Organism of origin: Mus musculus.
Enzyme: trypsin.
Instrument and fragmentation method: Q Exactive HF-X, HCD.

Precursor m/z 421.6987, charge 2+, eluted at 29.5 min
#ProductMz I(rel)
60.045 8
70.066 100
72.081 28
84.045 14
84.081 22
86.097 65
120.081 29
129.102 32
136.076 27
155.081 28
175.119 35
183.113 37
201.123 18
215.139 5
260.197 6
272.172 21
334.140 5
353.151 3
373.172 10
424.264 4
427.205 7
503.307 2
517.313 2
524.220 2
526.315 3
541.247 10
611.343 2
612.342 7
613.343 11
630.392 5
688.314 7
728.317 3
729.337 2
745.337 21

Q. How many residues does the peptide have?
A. Number of residues: 7.

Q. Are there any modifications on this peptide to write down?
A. No.

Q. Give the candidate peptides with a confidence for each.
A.
* PGFNHDR [99%]

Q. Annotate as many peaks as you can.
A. imm. P = 70.066; y1 = 175.119; imm. F = 120.081; b2 = 155.081; y6 = 745.337; y4 = 541.247; y6^2 = 373.172; y5 = 688.314; y3 = 427.205; y6-17 = 728.317; y4-17 = 524.220

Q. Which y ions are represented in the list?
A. y1, y3, y4, y5 and y6.